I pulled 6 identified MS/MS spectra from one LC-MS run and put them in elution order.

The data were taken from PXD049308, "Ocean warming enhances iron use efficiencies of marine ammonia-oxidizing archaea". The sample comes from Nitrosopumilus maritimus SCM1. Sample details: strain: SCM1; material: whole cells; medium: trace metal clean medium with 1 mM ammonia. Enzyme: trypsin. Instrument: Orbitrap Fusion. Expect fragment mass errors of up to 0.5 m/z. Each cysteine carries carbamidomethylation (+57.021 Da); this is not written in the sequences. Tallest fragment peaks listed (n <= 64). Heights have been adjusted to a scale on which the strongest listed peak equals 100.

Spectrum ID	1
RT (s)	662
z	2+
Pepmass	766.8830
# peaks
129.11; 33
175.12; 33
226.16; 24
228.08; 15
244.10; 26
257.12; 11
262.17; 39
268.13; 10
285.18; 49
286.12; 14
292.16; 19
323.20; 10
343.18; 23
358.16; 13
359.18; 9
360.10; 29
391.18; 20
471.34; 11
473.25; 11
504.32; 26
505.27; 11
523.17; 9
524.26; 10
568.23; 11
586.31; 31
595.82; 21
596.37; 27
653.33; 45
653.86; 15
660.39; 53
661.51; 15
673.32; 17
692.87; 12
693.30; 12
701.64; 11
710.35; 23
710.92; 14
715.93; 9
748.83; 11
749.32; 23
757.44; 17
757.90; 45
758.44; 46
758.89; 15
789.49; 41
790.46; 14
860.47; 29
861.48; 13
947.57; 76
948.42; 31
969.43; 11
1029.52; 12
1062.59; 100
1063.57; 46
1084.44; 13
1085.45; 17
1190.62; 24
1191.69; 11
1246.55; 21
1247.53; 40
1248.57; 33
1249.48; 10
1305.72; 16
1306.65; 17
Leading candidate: LNDKDSAEGVIESR
Probability correct: 0.99
Peak labels: y1 (175.12), b2 (228.08), y2 (262.17), b3 (343.18), y3 (391.18), b4 (471.34), y4 (504.32), y4+i (505.27), b5-H2O (568.23), b5 (586.31), y11(2+) (595.82), y12(2+) (653.33), y6 (660.39), y6+i (661.51), b6 (673.32), y13(2+) (710.35), precursor-H2O(2+) (757.90), y7 (789.49), y7+i (790.46), y8 (860.47), y8+i (861.48), y9 (947.57), y9+i (948.42), b10 (1029.52), y10 (1062.59), y10+i (1063.57), y11 (1190.62), y11+i (1191.69), y12 (1305.72)

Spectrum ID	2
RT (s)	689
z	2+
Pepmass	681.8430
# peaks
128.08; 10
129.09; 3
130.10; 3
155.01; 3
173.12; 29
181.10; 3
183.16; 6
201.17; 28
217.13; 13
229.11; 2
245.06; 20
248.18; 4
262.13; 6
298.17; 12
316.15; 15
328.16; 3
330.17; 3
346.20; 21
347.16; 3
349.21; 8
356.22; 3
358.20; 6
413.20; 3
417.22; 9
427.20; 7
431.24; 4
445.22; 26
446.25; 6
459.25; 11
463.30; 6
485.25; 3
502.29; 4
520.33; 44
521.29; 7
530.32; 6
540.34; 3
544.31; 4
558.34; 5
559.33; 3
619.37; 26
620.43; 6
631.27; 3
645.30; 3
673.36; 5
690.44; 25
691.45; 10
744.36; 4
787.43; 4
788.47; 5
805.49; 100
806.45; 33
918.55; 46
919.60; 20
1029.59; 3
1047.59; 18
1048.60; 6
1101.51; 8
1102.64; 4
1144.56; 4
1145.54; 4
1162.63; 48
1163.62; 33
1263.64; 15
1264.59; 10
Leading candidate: VTDEIDAVGNTTK
Probability correct: 0.99
Peak labels: a2 (173.12), b2-H2O (183.16), b2 (201.17), y2 (248.18), b3-H2O (298.17), b3 (316.15), y3 (349.21), a4 (417.22), b4-H2O (427.20), b4 (445.22), y4 (463.30), y5-H2O (502.29), y5 (520.33), y5+i (521.29), a5 (530.32), b5-H2O (540.34), b5 (558.34), y6 (619.37), y6+i (620.43), y7 (690.44), y7+i (691.45), b7 (744.36), y8-H2O (787.43), y8-NH3 (788.47), y8 (805.49), y8+i (806.45), y9 (918.55), y9+i (919.60), y10-H2O (1029.59), y10 (1047.59), y10+i (1048.60), y11-H2O (1144.56), y11-NH3 (1145.54), y11 (1162.63), y11+i (1163.62), y12 (1263.64), y12+i (1264.59)

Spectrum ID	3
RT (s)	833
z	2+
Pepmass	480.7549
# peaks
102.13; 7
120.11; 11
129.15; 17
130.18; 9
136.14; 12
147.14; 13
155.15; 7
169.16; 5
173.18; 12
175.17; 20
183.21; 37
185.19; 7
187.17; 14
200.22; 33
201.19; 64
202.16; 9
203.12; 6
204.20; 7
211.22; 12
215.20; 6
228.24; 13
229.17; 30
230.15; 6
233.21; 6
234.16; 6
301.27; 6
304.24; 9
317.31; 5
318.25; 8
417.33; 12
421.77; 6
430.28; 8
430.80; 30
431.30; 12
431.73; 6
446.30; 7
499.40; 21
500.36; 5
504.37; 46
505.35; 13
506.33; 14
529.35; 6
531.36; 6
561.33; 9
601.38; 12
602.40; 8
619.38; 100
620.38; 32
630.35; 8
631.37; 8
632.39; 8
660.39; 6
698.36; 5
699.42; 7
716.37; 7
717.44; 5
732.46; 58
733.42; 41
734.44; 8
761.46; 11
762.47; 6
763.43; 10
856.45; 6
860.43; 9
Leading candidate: EVIDSLER
Probability correct: 0.99
Peak labels: a1 (102.13), y1 (175.17), a2 (201.19), b2-H2O (211.22), b2 (229.17), y2 (304.24), y3 (417.33), y4 (504.37), y4+i (505.35), y5-H2O (601.38), y5 (619.38), y5+i (620.38), y6 (732.46)

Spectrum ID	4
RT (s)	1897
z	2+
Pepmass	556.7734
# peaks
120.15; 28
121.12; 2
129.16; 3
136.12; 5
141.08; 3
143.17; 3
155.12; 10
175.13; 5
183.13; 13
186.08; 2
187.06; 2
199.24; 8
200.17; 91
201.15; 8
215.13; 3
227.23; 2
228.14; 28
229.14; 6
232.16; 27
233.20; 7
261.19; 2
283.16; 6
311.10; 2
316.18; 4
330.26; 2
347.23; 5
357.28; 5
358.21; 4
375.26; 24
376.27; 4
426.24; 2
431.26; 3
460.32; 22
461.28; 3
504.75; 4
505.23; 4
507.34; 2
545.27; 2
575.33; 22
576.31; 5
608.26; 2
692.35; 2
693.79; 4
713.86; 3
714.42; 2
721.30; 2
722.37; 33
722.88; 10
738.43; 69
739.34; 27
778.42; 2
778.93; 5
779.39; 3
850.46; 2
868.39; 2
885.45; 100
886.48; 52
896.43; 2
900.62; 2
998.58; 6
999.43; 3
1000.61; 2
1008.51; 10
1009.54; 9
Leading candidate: NLFYDLDGR
Probability correct: 0.99
Peak labels: F immonium (120.15), Y immonium (136.12), y1 (175.13), a2 (200.17), y2-NH3 (215.13), b2 (228.14), y2 (232.16), y3-NH3 (330.26), b3-H2O (357.28), b3 (375.26), b3+i (376.27), y4 (460.32), y4+i (461.28), y5 (575.33), y5+i (576.31), y6 (738.43), y6+i (739.34), y7-NH3 (868.39), y7 (885.45), y7+i (886.48), y8 (998.58), y8+i (999.43)

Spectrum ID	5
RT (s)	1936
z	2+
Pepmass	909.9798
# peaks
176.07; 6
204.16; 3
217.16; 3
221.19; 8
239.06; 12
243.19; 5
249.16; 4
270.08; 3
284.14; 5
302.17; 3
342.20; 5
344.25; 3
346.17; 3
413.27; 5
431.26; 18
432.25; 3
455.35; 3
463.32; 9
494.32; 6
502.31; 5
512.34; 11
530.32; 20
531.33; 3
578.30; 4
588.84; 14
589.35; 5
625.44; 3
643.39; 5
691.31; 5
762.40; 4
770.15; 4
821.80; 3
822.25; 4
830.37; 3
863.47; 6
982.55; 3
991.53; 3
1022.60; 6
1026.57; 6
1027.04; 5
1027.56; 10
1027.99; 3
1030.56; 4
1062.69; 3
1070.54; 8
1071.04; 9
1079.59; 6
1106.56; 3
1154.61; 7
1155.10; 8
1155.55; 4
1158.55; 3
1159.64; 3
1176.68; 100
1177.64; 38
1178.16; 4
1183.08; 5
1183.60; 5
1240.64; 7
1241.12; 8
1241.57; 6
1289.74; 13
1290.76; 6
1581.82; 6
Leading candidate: STLEVIPPNGESTFSIK
Probability correct: 0.90
Peak labels: y2-NH3 (243.19), b3-H2O (284.14), b3 (302.17), b4-H2O (413.27), b4 (431.26), b4+i (432.25), y4 (494.32), a5 (502.31), b5-H2O (512.34), b5 (530.32), b5+i (531.33), y5-NH3 (578.30), y11(2+) (588.84), b6-H2O (625.44), b6 (643.39), y9 (982.55), b10-NH3 (991.53), y10 (1079.59), y11-H2O (1158.55), y11 (1176.68), y11+i (1177.64), y12 (1289.74), y12+i (1290.76)

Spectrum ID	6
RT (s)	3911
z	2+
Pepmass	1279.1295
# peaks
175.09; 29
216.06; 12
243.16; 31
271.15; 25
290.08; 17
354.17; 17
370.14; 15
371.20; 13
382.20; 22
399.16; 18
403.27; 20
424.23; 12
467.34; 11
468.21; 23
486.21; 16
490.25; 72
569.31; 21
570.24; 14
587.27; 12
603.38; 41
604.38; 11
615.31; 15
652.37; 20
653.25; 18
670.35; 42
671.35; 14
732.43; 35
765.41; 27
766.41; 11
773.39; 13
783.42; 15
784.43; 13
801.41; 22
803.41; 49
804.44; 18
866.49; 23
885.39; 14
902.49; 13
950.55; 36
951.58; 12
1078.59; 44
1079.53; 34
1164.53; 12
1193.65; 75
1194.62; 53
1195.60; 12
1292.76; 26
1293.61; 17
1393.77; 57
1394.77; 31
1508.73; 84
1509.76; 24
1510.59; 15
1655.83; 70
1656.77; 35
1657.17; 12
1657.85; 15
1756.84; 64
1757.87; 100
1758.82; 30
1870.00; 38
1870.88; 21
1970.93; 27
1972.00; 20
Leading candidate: GGGVQSTTLTFDTVDQFAELSLDR
Probability correct: 0.99
Peak labels: y1 (175.09), a4 (243.16), b4 (271.15), y2 (290.08), b5-NH3 (382.20), b5 (399.16), y3 (403.27), b6-H2O (468.21), b6 (486.21), y4 (490.25), b7-H2O (569.31), b7 (587.27), y5 (603.38), y5+i (604.38), b8-H2O (670.35), y6 (732.43), a9 (773.39), b9-H2O (783.42), b9 (801.41), y7 (803.41), y7+i (804.44), b10-NH3 (885.39), b10 (902.49), y8 (950.55), y8+i (951.58), y9 (1078.59), y9+i (1079.53), b12 (1164.53), y10 (1193.65), y10+i (1194.62), y11 (1292.76), y11+i (1293.61), y12 (1393.77), y12+i (1394.77), y13 (1508.73), y13+i (1509.76), y14 (1655.83), y14+i (1656.77), y15 (1756.84), y16 (1870.00), y16+i (1870.88), y17 (1970.93), y17+i (1972.00)